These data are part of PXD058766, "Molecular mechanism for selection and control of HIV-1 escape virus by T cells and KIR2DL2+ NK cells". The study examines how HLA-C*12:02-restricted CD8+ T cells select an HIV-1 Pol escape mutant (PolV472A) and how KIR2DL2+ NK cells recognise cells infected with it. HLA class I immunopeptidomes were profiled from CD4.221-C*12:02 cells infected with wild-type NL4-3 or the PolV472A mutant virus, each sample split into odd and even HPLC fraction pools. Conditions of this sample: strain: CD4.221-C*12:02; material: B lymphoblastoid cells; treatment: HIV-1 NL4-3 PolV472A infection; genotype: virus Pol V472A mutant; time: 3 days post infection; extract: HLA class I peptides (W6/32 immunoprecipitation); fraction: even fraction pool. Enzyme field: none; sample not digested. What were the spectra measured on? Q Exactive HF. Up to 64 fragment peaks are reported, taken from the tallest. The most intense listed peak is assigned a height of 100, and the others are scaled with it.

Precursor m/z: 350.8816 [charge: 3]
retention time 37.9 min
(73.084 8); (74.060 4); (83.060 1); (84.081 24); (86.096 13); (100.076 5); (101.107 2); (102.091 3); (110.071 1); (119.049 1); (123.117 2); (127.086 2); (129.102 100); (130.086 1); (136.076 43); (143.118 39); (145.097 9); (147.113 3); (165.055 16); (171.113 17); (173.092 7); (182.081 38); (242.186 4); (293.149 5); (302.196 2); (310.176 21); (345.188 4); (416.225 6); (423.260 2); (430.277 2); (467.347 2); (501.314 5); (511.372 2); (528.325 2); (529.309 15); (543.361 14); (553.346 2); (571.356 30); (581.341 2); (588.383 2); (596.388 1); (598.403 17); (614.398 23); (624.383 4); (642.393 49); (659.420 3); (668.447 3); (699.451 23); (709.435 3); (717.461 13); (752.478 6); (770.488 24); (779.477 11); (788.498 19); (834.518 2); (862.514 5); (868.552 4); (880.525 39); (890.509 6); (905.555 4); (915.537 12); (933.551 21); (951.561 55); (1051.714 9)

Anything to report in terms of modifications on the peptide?
No, none.

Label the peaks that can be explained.
74.06 → imm. T
84.08 → imm. K-NH3
86.10 → imm. L/I
101.11 → imm. K
136.08 → imm. Y
143.12 → a2
171.11 → b2
182.08 → y1
293.15 → y2-NH3
310.18 → y2
345.19 → int. TSR
416.23 → int. ATSR
423.26 → y3
511.37 → int. RIIK
779.48 → y6
862.51 → y7-H2O
880.53 → y7
933.55 → y8-H2O
951.56 → y8

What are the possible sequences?
* VATSRIIKY 0.99

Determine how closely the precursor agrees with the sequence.
Theoretical m/z = 350.8817, thus error = -0.3 ppm.

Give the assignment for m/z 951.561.
mz=951.561; ion=y8; description=the last 8 residues (ATSRIIKY), charge 1+